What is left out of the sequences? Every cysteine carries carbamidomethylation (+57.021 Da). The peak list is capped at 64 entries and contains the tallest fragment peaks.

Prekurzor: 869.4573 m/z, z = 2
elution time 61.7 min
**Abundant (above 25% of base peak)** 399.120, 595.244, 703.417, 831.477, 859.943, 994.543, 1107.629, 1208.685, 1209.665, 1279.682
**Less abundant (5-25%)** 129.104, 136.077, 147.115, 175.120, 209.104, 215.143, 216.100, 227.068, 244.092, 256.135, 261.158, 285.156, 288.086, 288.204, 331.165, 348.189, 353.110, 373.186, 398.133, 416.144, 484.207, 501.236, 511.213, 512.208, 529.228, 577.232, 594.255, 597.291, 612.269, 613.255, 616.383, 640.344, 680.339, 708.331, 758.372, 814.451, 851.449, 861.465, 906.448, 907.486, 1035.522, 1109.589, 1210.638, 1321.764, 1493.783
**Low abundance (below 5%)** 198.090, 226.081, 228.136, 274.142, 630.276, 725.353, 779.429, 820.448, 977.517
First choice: SSVGQPFQGAYLEINK
P(correct): 90%
Lower-ranked matches: none close
Mods: none | Elemental formula: C78H120N20O25 | Theoretical neutral mass: 1736.8733 Da | Mass error: +15.4 ppm | Species: Homo sapiens | Order not shown by the fragments: S1-V3, P6-Q8, G9-A10, Y11-I14
Ions assigned: y1 147.115, y2 261.158, y6 779.429, y8 907.486, y11 1279.682, y11²⁺ 640.344, b3 274.142, b4 331.165, y1-H2O 129.104, b3-H2O 256.135, imm(Y) 136.077

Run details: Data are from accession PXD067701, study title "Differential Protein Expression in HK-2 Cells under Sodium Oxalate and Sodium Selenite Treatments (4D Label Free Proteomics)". Sample species: Homo sapiens. Protein digestion was performed with trypsin. Note that the data were acquired on Q Exactive with HCD fragmentation.